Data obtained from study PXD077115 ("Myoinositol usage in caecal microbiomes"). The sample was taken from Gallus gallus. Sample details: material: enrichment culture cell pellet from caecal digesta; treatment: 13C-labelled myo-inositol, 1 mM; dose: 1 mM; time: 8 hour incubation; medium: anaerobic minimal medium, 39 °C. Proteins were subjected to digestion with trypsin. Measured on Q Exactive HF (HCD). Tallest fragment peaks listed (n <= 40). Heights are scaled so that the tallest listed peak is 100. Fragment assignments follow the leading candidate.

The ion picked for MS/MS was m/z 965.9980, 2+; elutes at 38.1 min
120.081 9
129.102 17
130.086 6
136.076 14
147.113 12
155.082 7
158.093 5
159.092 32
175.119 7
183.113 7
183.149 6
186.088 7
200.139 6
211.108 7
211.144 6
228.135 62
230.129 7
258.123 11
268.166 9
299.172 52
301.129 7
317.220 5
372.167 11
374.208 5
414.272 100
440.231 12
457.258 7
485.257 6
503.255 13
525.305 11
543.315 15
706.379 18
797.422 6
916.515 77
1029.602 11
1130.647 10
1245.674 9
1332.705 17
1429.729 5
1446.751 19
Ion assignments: y(1) (147.11) | y(3) (317.22) | y(4) (414.27) | y(5) (543.32) | y(6) (706.38) | y(8) (916.52) | y(9) (1029.60) | y(10) (1130.65) | y(11) (1245.67) | y(12) (1332.71) | y(13) (1446.75) | b(2) (228.14) | b(3) (299.17) | y(1)-H2O (129.10) | y(1)-NH3 (130.09) | y(5)-H2O (525.31) | y(13)-NH3 (1429.73) | b(2)-NH3 (211.11) | a(2) (200.14) | internal PG (155.08) | internal NA-CO (158.09) | internal LP-CO (183.15) | internal NA (186.09) | internal LP (211.14) | internal AW-CO (230.13) | internal AW (258.12) | internal PGL (268.17) | internal WN (301.13) | internal NAW (372.17) | internal PIY (374.21) | internal PIYE (503.26) | imm. Y (136.08) | imm. W (159.09)
Plausible peptides:
1. INAWNSDTLPIYEPGLK: 99%
Modified residues: none
Monoisotopic mass: 1929.9836 Da
Precursor mass error: -1.1 ppm
Bond coverage: 13 of 16
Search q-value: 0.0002
Source protein: UDP-glucose 6-dehydrogenase (UGDH, Q5F3T9)
Taxon: Gallus gallus
Observed mass: 1929.981 Da
Stretches of unproven order: I1-N2, P10-I11, G15-L16